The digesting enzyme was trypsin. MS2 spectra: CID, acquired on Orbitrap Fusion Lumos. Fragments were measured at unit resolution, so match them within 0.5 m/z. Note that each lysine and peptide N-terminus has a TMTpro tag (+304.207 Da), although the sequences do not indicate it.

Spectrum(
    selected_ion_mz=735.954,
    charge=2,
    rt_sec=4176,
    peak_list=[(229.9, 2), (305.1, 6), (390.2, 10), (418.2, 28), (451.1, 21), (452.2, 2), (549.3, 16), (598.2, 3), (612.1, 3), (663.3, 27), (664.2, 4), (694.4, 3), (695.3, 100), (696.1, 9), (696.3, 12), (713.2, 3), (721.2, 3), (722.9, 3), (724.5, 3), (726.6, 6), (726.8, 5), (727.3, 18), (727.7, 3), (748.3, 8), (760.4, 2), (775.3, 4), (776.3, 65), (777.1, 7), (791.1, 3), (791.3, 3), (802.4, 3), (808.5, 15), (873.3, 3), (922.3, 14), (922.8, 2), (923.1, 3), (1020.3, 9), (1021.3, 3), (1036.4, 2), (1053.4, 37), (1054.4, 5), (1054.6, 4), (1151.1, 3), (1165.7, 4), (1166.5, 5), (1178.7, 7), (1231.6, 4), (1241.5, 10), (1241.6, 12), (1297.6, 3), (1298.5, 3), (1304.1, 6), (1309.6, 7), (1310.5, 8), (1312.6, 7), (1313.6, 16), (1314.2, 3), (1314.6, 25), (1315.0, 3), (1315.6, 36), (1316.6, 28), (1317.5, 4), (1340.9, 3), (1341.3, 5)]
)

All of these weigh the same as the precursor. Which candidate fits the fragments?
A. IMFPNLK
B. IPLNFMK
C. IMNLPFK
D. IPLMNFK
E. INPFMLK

C
Matched b and y ions: 8 for A, 4 for B, 12 for C, 6 for D and 6 for E.

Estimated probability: 0.99
Fragment annotation: 695.3 is y3, 776.3 is b4, 1053.4 is y6, 418.2 is b1, 663.3 is b3, 451.1 is y1, 549.3 is b2, 808.5 is y4, 922.3 is y5, 390.2 is a1, 1020.3 is b6, 748.3 is a4, 1054.4 is y6 isotope, 726.8 is precursor-H2O 2+, 664.2 is b3 isotope, 598.2 is y2, 791.3 is y4-NH3, 1021.3 is b6 isotope, 873.3 is b5, 452.2 is y1 isotope, 1036.4 is y6-NH3